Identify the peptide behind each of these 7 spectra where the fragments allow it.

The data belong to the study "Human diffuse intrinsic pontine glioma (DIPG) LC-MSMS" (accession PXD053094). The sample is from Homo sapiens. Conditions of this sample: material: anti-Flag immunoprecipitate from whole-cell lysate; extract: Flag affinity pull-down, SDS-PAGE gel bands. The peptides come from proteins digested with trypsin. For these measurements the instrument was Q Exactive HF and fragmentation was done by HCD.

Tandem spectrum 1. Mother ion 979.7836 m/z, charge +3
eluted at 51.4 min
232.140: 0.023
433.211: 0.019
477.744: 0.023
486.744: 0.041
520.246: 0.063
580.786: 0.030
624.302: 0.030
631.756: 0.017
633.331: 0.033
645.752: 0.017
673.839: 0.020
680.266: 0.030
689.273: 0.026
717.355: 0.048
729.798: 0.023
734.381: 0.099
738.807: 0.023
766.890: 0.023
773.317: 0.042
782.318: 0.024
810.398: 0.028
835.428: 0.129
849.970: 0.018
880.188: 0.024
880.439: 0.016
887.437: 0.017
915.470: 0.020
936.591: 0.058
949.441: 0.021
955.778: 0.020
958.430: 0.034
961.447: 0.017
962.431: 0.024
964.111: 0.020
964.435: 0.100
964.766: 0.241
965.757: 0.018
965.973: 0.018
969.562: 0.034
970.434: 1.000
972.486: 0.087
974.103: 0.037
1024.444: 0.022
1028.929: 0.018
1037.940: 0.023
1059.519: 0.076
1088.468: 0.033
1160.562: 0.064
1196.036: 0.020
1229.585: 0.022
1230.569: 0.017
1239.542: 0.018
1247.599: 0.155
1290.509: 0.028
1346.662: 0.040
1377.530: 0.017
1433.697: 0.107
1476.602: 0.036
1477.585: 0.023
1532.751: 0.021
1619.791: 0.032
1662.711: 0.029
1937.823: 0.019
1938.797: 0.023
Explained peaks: 433.211 = y5; 477.744 = y10-H2O++; 486.744 = y10++; 520.246 = y6; 580.786 = y12++; 624.302 = y13++; 633.331 = y7; 673.839 = y14++; 717.355 = y15++; 734.381 = y8; 766.890 = y16++; 810.398 = y17++; 835.428 = y9; 972.486 = y10; 974.103 = parent-NH3+++; 1059.519 = y11; 1160.562 = y12; 1229.585 = y13-H2O; 1230.569 = y13-NH3; 1247.599 = y13; 1346.662 = y14; 1433.697 = y15; 1532.751 = y16; 1619.791 = y17
Likeliest peptide: ESRMSGEC(+57.02)APNVSVSVSTSHTTISGGGSR
Estimated probability: 90%
Backbone bonds with an ion: 13 of 28
Measured neutral mass: 2936.329 Da
Order not fixed by the main ion series: E1-V12, G25-R29

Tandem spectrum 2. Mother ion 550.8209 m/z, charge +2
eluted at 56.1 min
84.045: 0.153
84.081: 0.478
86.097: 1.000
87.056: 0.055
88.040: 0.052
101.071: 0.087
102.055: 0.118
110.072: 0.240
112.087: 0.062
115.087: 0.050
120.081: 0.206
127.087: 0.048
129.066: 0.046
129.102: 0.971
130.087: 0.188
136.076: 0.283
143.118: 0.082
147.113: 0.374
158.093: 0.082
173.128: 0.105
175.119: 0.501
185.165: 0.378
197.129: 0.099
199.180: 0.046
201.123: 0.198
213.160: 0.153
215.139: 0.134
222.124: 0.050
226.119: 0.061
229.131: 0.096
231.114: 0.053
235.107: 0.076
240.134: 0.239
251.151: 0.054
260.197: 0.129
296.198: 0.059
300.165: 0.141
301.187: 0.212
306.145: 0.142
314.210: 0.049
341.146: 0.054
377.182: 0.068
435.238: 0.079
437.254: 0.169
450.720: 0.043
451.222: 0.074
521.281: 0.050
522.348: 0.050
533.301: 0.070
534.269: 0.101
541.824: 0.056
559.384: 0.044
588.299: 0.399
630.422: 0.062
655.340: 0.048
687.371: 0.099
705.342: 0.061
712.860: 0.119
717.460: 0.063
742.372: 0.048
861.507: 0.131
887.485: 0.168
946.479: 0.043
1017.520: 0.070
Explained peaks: 84.045 = a1; 84.081 = immonium K-NH3; 86.097 = immonium L/I; 102.055 = immonium E; 129.102 = y1-H2O; 130.087 = y1-NH3; 147.113 = y1; 222.124 = b2-H2O; 240.134 = b2; 260.197 = y2; 306.145 = b7-H2O++; 559.384 = y5; 630.422 = y6; 717.460 = y7; 742.372 = b8; 861.507 = y9
Likeliest peptide: (-18.01)-EKGSSASLVLK
Estimated probability: 70%
Next best: something else (confidence 30%)
Measured neutral mass: 1099.627 Da

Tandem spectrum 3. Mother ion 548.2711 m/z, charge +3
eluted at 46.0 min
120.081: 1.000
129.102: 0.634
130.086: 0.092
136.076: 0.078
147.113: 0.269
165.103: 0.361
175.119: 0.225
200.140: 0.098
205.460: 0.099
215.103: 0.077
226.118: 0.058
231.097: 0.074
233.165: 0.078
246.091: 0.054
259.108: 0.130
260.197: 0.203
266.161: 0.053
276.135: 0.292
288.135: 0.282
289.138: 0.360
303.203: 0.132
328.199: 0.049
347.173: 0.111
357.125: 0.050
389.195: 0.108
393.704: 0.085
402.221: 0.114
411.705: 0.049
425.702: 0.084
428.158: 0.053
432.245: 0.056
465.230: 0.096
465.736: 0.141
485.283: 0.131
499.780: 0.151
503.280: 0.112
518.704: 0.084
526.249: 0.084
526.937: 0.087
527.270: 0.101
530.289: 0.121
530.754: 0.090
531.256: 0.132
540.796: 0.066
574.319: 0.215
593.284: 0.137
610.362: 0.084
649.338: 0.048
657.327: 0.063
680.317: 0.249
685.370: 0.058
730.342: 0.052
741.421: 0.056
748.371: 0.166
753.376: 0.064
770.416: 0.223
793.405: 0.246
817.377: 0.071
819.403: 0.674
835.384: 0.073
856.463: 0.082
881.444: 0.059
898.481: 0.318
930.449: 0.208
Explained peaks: 120.081 = immonium F; 175.119 = y1; 266.161 = b2; 425.702 = b7++; 465.736 = y7++; 526.937 = parent-CH4SO+++; 527.270 = parent-CH4SO+++ M+1; 593.284 = y4; 649.338 = b6-CH4SO; 680.317 = y5; 753.376 = y12++; 793.405 = y6; 930.449 = y7
Likeliest peptide: HKNM(+15.99)SVHLSPC(+71.04)FR
Estimated probability: 70%
Next best: something else (confidence 30%)
Measured neutral mass: 1641.791 Da

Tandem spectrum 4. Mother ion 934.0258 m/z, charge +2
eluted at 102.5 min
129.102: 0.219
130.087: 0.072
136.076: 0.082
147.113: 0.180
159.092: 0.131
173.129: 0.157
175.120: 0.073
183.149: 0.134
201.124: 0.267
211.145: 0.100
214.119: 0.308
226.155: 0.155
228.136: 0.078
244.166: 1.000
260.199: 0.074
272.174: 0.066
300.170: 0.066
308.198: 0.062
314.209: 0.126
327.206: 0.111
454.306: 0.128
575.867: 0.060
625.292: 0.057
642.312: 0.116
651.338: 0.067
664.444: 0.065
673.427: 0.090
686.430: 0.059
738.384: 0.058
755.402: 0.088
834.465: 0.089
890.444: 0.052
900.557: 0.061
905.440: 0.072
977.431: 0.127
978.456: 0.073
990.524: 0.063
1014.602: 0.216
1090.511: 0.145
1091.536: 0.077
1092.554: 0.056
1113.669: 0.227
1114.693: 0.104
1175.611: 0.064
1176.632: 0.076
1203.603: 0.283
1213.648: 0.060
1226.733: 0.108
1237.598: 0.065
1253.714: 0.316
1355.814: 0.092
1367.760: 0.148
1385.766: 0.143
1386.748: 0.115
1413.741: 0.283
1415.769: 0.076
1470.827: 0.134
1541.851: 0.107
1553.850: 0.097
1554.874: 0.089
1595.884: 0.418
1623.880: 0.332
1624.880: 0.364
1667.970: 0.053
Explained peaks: 129.102 = y1-H2O; 130.087 = y1-NH3; 147.113 = y1; 159.092 = immonium W; 173.129 = a2; 183.149 = int. IP-CO; 201.124 = b2; 211.145 = int. IP; 226.155 = y2-H2O; 244.166 = y2; 272.174 = int. LW-CO; 300.170 = int. LW; 308.198 = int. PLP; 314.209 = b3; 454.306 = y4; 664.444 = y6; 977.431 = b8; 1090.511 = b9; 1175.611 = a10; 1203.603 = b10; 1253.714 = y11; 1367.760 = y12; 1413.741 = b12; 1553.850 = y13; 1595.884 = a14; 1623.880 = b14; 1624.880 = b14 M+1
Likeliest peptide: TVLWNPEDLIPLPIPK with a sodium ion in place of a proton (+21.982 Da); the site is not settled
Estimated probability: 90%
Measured neutral mass: 1866.037 Da

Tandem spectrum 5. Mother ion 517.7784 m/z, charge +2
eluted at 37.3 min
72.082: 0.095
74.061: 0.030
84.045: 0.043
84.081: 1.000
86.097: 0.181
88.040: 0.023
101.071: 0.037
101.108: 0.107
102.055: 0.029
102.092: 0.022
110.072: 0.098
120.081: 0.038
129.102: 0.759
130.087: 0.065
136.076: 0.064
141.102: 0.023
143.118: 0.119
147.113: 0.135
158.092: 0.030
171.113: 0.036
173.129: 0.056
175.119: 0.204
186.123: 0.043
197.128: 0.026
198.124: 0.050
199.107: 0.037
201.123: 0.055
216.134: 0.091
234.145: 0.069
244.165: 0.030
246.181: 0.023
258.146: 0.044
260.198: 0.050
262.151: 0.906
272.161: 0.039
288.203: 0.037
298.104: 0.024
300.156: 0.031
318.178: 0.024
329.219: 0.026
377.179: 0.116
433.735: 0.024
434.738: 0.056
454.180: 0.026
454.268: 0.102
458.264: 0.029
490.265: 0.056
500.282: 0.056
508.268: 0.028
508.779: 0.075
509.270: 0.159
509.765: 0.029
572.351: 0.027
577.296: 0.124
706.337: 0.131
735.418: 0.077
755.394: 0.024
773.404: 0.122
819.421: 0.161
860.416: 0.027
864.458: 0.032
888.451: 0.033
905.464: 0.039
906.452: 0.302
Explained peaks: 84.045 = immonium E-H2O; 84.081 = immonium K-NH3; 86.097 = immonium L/I; 101.108 = a1; 102.055 = immonium E; 158.092 = y1-NH3; 173.129 = int. SL-CO; 175.119 = y1; 198.124 = b2-H2O; 199.107 = b2-NH3; 201.123 = int. SL; 216.134 = b2; 262.151 = y2; 329.219 = b3; 377.179 = y3; 458.264 = b4; 490.265 = y4; 509.270 = parent-NH3++; 577.296 = y5; 706.337 = y6; 755.394 = b7-H2O; 773.404 = b7; 819.421 = y7; 888.451 = y8-H2O; 906.452 = y8
Likeliest peptide: KSLESIN(+0.98)SR
Estimated probability: 99%
Backbone bonds with an ion: 8 of 8
Measured neutral mass: 1033.542 Da
Order not fixed by the main ion series: none

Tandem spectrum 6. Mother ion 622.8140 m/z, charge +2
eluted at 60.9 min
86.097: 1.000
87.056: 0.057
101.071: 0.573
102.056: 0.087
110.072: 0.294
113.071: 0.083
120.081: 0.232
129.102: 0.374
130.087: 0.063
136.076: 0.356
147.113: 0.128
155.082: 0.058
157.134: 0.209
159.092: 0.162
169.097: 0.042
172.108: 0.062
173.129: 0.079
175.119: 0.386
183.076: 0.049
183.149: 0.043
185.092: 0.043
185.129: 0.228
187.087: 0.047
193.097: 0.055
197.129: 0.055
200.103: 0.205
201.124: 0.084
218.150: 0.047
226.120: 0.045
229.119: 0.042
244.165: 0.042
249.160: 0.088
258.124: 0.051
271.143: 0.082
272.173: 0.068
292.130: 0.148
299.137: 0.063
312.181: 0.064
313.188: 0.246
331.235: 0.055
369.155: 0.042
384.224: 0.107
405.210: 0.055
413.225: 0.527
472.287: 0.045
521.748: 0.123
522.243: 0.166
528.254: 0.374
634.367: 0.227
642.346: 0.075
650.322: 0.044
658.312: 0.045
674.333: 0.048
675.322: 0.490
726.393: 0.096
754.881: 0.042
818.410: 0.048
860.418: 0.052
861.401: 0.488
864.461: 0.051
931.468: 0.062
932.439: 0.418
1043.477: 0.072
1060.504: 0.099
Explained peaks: 86.097 = immonium L/I; 101.071 = immonium Q; 110.072 = immonium H; 120.081 = immonium F; 157.134 = a2; 159.092 = immonium W; 172.108 = int. AQ-CO; 175.119 = y1; 185.129 = b2; 200.103 = int. AQ; 258.124 = int. AW; 271.143 = int. AQA; 312.181 = y2; 313.188 = b3; 384.224 = b4; 413.225 = y3; 521.748 = y8-H2O++; 522.243 = y8-NH3++; 528.254 = y4; 675.322 = y5; 861.401 = y6; 932.439 = y7; 1043.477 = y8-NH3; 1060.504 = y8
Likeliest peptide: LAQAWFN(+0.98)THR
Estimated probability: 99%
Backbone bonds with an ion: 8 of 9
Measured neutral mass: 1243.613 Da
Order not fixed by the main ion series: L1-A2

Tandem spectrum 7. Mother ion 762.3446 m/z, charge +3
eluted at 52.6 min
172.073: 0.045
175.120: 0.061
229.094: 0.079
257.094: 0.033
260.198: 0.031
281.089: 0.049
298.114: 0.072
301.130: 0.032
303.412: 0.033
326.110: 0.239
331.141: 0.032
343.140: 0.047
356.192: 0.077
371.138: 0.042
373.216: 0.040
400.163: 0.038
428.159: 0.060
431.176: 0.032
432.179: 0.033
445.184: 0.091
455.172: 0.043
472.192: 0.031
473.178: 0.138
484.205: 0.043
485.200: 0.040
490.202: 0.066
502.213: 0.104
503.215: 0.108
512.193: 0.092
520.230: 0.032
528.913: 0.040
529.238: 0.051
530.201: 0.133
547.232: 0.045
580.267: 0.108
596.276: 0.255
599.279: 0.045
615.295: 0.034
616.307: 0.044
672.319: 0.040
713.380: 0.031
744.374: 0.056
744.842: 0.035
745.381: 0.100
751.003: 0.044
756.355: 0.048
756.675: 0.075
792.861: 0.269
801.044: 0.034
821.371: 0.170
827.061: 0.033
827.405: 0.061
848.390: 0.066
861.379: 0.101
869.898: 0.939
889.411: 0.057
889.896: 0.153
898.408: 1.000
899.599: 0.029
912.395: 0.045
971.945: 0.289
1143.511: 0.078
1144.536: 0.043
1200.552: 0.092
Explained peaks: 172.073 = b3; 175.120 = y1; 229.094 = b4; 326.110 = b5-NH3; 343.140 = b5; 472.192 = b6-H2O; 473.178 = b6-NH3; 490.202 = b6; 530.201 = b7-NH3; 547.232 = b7; 596.276 = y6; 615.295 = y12++; 672.319 = y13++; 756.675 = parent-NH3+++; 792.861 = y16++; 821.371 = y17++; 861.379 = y18-NH3++; 869.898 = y18++; 889.411 = y19-H2O++; 889.896 = y19-NH3++; 898.408 = y19++; 912.395 = y10; 971.945 = y20++
Likeliest peptide: GGGGNFGPGPGSNFR(+14.02)GGSDGYGSGR
Estimated probability: 80%
Next best: GGGGNFGPGPGSNFRGGSD(+14.02)GYGSGR (confidence 5%); something else (confidence 15%)
The fragments leave the site open.
Measured neutral mass: 2284.012 Da